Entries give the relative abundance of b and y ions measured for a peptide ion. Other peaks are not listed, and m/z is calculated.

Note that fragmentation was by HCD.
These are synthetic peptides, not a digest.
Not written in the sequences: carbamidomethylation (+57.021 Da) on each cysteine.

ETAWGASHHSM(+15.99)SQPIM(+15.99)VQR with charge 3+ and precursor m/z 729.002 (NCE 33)
175.119	27	y1
231.098	18	b2
302.135	15	b3
303.178	8	y2
380.213	18	y6++
402.246	10	y3
488.214	4	b4
545.235	5	b5
549.281	17	y4
649.765	8	b12++
662.365	8	y5
673.321	12	y11++
741.851	11	y12++
759.418	100	y6
820.885	10	y14++
849.396	94	y15++
887.477	4	y7
942.436	33	y16++
974.509	13	y8
977.954	26	y17++
1121.544	5	y9
1208.576	18	y10
1345.635	9	y11

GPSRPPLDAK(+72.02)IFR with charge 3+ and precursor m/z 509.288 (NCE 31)
155.081	27	b2
175.119	100	y1
218.139	24	y3++
242.114	1	b3
248.137	33	b5++
296.664	67	b6++
322.187	64	y2
353.206	30	b7++
398.215	11	b4
410.719	17	b8++
435.271	49	y3
446.238	5	b9++
516.298	10	y8++
546.296	4	b10++
564.824	6	y9++
592.320	3	b6
635.388	14	y4
642.875	2	y10++
686.391	84	y11++
705.404	28	b7
706.425	67	y5
820.431	27	b8
821.452	66	y6
891.468	11	b9
934.536	3	y7
1091.584	10	b10

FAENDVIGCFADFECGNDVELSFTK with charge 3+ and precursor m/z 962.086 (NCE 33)
147.113	32	y1
219.113	28	b2
248.160	74	y2
348.155	19	b3
395.229	55	y3
462.198	19	b4
482.261	100	y4
577.225	28	b5
595.345	53	y5
676.294	40	b6
724.388	75	y6
789.378	14	b7
823.456	48	y7
938.483	30	y8
1006.430	18	b9
1052.526	25	y9
1109.547	79	y10
1269.578	74	y11
1398.621	39	y12
1660.716	17	y14

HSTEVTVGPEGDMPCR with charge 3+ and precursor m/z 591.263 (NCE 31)
175.119	100	y1
216.605	43	y3++
225.098	22	b2
326.146	4	b3
328.156	12	b6++
432.202	27	y3
455.188	27	b4
481.197	41	y8++
509.708	3	y9++
547.759	22	b11++
554.257	100	b5
563.243	58	y4
655.305	22	b6
659.300	18	y12++
678.270	34	y5
735.291	43	y6
811.394	25	b8
864.334	48	y7
908.447	16	b9
961.387	15	y8
1018.408	51	y9
1094.511	3	b11